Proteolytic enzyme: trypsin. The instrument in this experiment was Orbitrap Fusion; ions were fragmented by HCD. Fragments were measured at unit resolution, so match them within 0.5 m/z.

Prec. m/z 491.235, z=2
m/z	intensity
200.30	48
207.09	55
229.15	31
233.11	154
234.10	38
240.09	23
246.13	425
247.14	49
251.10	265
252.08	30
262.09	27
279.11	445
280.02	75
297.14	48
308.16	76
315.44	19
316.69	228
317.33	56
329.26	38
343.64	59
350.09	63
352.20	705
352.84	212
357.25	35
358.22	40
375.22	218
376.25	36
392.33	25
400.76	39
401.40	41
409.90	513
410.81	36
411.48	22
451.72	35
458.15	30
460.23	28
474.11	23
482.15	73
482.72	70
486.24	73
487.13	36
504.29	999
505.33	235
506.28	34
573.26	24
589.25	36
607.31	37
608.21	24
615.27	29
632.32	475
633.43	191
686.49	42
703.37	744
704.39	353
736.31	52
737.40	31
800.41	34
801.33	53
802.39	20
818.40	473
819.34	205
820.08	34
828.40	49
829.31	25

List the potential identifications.
YDAKEEAR
Conf.: near certain

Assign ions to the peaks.
y2+ +AR = 246.13 | y3+ +E = 375.22 | y4+ +E = 504.29 | y5+ +K = 632.32 | y5++ = 316.69 | y6+ +A = 703.37 | y6++ = 352.20 | y7+ +D = 818.40 | y7++ = 409.90 | b2+ +YD = 279.11 | b3+ +A = 350.09 | b5+ +KE = 607.31 | b6+ +E = 736.31 | y2-NH3+ = 229.15 | y3-H2O+ = 357.25 | y4-H2O+ = 486.24 | y5-NH3+ = 615.27 | y7-H2O+ = 800.41 | y7-NH3+ = 801.33 | b4-H2O+ = 460.23 | b5-H2O+ = 589.25 | a2+ = 251.10 | y3+ M+1 = 376.25 | y4+ M+1 = 505.33 | y5+ M+1 = 633.43 | y6+ M+1 = 704.39 | b6+ M+1 = 737.40 | y7-NH3+ M+1 = 802.39 | y7+ M+1 = 819.34